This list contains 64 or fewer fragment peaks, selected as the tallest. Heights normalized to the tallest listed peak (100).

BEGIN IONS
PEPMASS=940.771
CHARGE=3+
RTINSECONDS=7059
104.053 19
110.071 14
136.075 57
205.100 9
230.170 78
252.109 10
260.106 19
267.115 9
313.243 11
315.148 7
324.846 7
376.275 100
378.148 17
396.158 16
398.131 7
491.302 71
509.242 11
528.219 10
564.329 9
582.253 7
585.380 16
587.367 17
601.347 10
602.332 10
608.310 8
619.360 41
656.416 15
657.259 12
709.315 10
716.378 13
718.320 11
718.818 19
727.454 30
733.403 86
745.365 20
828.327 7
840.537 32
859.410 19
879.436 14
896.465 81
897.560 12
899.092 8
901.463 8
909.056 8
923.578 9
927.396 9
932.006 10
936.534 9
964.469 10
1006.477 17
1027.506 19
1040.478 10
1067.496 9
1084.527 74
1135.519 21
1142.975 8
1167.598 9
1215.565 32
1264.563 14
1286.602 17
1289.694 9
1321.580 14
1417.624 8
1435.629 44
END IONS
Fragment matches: [(104.053, "imm. M"), (110.071, "imm. H"), (136.075, "imm. Y"), (205.100, "a2"), (230.170, "cleaved tag"), (252.109, "HN internal"), (260.106, "AMG internal"), (376.275, "y1"), (378.148, "b3-H2O"), (396.158, "b3"), (491.302, "y2"), (509.242, "b4"), (528.219, "HNFE internal"), (601.347, "y3-H2O"), (602.332, "y3-NH3"), (608.310, "b5"), (619.360, "y3"), (709.315, "b13-H2O++"), (716.378, "y4-NH3"), (718.320, "b13++"), (718.818, "b13++ isotope"), (733.403, "y4"), (745.365, "b6"), (859.410, "b7"), (879.436, "y5-NH3"), (896.465, "y5"), (1006.477, "b8"), (1027.506, "y6"), (1067.496, "y7-NH3"), (1084.527, "y7"), (1135.519, "b9"), (1215.565, "y8"), (1264.563, "b10"), (1286.602, "y9"), (1321.580, "b11"), (1417.624, "b13-H2O"), (1435.629, "b13")]
Proposed peptides:
#1 MTYLVHNFEEGGGVAMGMYNQDK[TMT6plex] (prob. 99%)
Molecular formula: C120[13C]4H187N30[15N]O38S3; Theoretical neutral mass: 2819.2920 Da; Intensity explained: 77%; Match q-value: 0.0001; Organism: Felis catus; Precursor neutral mass: 2819.291 Da

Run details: This one is from Felis catus. Recorded for this sample: material: kidney cortex. The digestion used trypsin. Mass spectrometer used: Orbitrap Fusion Lumos.